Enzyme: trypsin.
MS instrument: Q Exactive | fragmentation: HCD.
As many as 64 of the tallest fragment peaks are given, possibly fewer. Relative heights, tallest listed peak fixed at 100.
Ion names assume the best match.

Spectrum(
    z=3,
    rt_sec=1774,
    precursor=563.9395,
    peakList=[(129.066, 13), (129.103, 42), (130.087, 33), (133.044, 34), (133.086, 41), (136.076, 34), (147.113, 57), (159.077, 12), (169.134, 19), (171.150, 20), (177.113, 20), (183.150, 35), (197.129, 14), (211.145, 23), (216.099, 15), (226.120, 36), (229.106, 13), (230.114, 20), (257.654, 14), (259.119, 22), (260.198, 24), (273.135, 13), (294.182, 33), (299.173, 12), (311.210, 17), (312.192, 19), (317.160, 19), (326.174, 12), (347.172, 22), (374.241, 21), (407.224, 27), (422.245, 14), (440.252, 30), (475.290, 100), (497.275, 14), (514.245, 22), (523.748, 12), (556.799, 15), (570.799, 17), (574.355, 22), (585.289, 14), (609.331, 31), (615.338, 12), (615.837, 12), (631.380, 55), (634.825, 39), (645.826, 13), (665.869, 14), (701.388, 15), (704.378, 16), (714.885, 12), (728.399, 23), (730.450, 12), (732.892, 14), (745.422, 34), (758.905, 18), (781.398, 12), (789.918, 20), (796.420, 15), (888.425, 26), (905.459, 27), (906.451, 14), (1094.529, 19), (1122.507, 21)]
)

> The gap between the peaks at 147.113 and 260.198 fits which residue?
Gap: 113.085 | Match: leucine or isoleucine (L/I) | Residue mass: 113.084

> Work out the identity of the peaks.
[(129.066, "b2"), (129.103, "y1-H2O"), (130.087, "y1-NH3"), (133.044, "imm. C(cam)"), (147.113, "y1"), (226.120, "b3"), (260.198, "y2"), (294.182, "internal PLT-H2O"), (312.192, "internal PLT"), (374.241, "y3"), (422.245, "b5-H2O"), (440.252, "b5"), (475.290, "y4"), (497.275, "internal PLTQG"), (574.355, "y5"), (631.380, "y6"), (728.399, "y7-NH3"), (745.422, "y7"), (888.425, "y8-NH3"), (905.459, "y8"), (1122.507, "y10")]

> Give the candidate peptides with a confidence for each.
GAPLTQGC[+57.0215]C[+57.0215]NGVTNLK (0.99)

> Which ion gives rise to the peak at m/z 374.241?
The peak at m/z 374.241 belongs to y3, i.e. the last 3 residues (NLK), charge 1+.

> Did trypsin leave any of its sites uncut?
Count: 0.

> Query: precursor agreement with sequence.
The calculated m/z is 563.9398, so the error is -0.4 ppm.

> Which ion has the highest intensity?
m/z 475.290 is y4: the last 4 residues (TNLK), charge 1+.